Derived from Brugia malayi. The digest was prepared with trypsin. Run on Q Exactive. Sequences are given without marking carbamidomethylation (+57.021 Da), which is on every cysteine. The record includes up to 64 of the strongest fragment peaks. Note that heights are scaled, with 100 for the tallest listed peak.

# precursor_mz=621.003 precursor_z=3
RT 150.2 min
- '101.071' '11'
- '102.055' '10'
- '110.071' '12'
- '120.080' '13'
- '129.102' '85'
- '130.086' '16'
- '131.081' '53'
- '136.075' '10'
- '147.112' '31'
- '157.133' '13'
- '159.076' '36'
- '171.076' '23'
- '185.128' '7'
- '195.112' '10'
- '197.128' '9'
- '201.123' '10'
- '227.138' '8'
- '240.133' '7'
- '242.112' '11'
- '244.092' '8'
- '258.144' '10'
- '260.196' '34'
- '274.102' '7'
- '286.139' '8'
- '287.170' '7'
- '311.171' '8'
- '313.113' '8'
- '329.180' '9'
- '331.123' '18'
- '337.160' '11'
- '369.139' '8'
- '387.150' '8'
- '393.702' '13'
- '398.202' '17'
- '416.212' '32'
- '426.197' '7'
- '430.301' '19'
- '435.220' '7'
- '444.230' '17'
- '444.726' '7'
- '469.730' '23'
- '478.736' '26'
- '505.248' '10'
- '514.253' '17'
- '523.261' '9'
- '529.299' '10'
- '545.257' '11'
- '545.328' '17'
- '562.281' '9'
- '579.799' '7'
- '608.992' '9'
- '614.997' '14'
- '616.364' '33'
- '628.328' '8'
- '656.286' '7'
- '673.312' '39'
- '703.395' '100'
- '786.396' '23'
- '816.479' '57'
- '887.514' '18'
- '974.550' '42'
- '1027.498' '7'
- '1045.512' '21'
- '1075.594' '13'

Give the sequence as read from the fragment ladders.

Neutral mass 1859.987 Da (precursor m/z 621.003, 3+).

With water plus a proton (19.018) as the starting point, the y ladder from the C-terminus reads:
y1 147.112: +128.094 = K
y2 260.196: +113.084 = L/I
y4 430.301: +170.105 = perhaps A + V, or G + L/I (order unknown)
y5 545.328: +115.027 = D
y6 616.364: +71.036 = A
y7 703.395: +87.031 = S
y8 816.479: +113.084 = L/I
y9 887.514: +71.035 = A
y10 974.550: +87.036 = S
y11 1075.594: +101.044 = T
Gap from the last y ion to MH+: 785.40 = unidentified residues

The b series goes from the N-terminus, and its starting value is a proton (1.007):
b2 159.076: +158.069 = perhaps A + S, or G + T (order unknown)
b3 287.170: +128.094 = K
b4 416.212: +129.042 = E
b5 545.257: +129.045 = E
b6 673.312: +128.055 = Q
b7 786.396: +113.084 = L/I
b? 1045.512: +259.116 = perhaps C(+57.02) + V, or K + M, or M + Q (order unknown)

These steps get as far as <158.069>KEEQLTSALSAD<170.105>LK, leaving the gaps open. I and L are not distinguished.

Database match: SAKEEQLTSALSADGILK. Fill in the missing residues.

158.069 = SA (calculated 158.069)
170.105 = GI (calculated 170.106)
The peptide's calculated mass is 1859.984 Da.

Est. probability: 99%
Marked peaks:
m/z 147.112: y1 +K
m/z 260.196: y2 +L
m/z 430.301: y4 +GI
m/z 545.328: y5 +D
m/z 616.364: y6 +A
m/z 703.395: y7 +S
m/z 816.479: y8 +L
m/z 887.514: y9 +A
m/z 974.550: y10 +S
m/z 1075.594: y11 +T
m/z 159.076: b2 +SA
m/z 287.170: b3 +K
m/z 416.212: b4 +E
m/z 545.257: b5 +E
m/z 673.312: b6 +Q
m/z 337.160: b6²⁺
m/z 786.396: b7 +L
m/z 393.702: b7²⁺
m/z 1045.512: b10 +TSA
m/z 523.261: b10²⁺
m/z 579.799: b11²⁺ +L
m/z 129.102: y1-H2O
m/z 130.086: y1-NH3
m/z 529.299: y11-H2O²⁺
m/z 398.202: b4-H2O
m/z 656.286: b6-NH3
m/z 435.220: b8-H2O²⁺
m/z 478.736: b9-H2O²⁺
m/z 1027.498: b10-H2O
m/z 514.253: b10-H2O²⁺
m/z 131.081: a2
m/z 614.997: parent-H2O³⁺
m/z 157.133: internal AL-CO
m/z 185.128: internal AL
m/z 201.123: internal LS
m/z 240.133: internal KE-H2O
m/z 244.092: internal ADG
m/z 258.144: internal KE
m/z 274.102: internal SAD
m/z 286.139: internal DGI
m/z 311.171: internal AKE-H2O
m/z 329.180: internal AKE
m/z 331.123: internal SADG
m/z 369.139: internal EEQ-H2O
m/z 387.150: internal EEQ
m/z 101.071: imm. Q
m/z 102.055: imm. E